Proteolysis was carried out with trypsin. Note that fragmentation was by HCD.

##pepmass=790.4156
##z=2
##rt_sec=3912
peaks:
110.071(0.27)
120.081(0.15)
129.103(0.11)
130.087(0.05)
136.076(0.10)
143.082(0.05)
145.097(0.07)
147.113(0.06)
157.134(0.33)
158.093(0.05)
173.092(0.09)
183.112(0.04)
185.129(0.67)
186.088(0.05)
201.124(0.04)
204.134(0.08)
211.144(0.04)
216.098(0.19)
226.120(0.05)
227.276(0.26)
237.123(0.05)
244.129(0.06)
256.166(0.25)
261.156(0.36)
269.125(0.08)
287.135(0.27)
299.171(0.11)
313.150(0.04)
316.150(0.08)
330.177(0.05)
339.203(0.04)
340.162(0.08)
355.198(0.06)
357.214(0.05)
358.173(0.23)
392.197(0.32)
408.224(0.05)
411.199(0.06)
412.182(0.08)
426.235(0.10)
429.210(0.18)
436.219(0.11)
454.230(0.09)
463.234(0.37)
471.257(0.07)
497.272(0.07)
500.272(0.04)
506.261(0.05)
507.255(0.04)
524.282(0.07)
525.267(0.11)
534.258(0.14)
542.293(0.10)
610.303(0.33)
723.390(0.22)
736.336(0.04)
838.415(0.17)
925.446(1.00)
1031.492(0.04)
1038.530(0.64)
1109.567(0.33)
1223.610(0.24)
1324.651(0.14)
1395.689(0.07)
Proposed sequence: IAATNAISDIFAMGGK
Probability: 0.99
Observed mass: 1578.817 Da
Order taken from the database: I1-A2
Interpreted peaks: 120.08 (immonium F); 129.10 (y1-H2O); 130.09 (y1-NH3); 143.08 (internal AA); 145.10 (internal AT-CO); 147.11 (y1); 157.13 (a2); 158.09 (internal NA-CO); 173.09 (internal AT); 183.11 (internal IS-H2O); 185.13 (b2); 186.09 (internal NA); 201.12 (internal IS); 204.13 (y2); 216.10 (internal TN); 244.13 (y3-NH3); 256.17 (b3); 261.16 (y3); 269.13 (internal ATN-H2O); 287.14 (internal ATN); 299.17 (internal NAI); 316.15 (internal ISD); 339.20 (b4-H2O); 357.21 (b4); 358.17 (internal AATN); 392.20 (y4); 411.20 (y8-NH3^2); 454.23 (b5-NH3); 463.23 (y5); 471.26 (b5); 524.28 (b6-H2O); 525.27 (b6-NH3); 542.29 (b6); 610.30 (y6); 723.39 (y7); 838.42 (y8); 925.45 (y9); 1038.53 (y10); 1109.57 (y11); 1223.61 (y12); 1324.65 (y13); 1395.69 (y14)